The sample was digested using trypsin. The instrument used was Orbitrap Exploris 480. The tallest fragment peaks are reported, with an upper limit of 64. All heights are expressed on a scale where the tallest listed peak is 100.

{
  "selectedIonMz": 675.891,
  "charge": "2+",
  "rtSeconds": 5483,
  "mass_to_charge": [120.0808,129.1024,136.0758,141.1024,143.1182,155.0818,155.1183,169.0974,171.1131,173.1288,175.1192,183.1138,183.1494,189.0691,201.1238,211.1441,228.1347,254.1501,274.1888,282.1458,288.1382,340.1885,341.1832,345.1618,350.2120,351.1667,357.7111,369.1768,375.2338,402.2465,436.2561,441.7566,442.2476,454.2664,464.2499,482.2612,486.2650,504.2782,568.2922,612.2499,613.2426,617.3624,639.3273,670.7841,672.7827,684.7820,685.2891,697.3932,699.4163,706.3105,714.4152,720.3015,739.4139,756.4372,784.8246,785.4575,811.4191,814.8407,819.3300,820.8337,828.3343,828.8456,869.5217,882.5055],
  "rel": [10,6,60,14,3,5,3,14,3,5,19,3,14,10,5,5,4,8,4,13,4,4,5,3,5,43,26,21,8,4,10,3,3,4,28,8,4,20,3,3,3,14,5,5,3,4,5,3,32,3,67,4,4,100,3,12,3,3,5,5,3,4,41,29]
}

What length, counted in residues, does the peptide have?
13 residues in total.

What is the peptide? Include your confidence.
(-17.03)-QAVSLLGPTVNIR [0.99]

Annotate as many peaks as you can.
y_1 at 175.1192; y_3 at 402.2465; y_6 at 699.4163; y_6++ at 350.2120; y_7 at 756.4372; y_8 at 869.5217; b_3 at 282.1458; b_4 at 369.1768; b_5 at 482.2612; y_7-NH3 at 739.4139; b_4-H2O at 351.1667; b_5-H2O at 464.2499; a_2 at 155.0818; a_3 at 254.1501; a_4 at 341.1832; a_5 at 454.2664; int. AV-CO at 143.1182; int. AV at 171.1131; int. SL-CO at 173.1288; int. SL-H2O at 183.1138; int. SL at 201.1238; int. NI at 228.1347

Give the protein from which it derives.
Proteoglycan 4b (prg4b, A0A8C4IS11), residues 657 to 669.

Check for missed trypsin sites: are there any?
No.

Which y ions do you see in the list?
y1, y3, y6, y7 and y8.

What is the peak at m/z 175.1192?
m/z 175.1192 is assigned as y_1, that is, the last residue (R), charge 1+.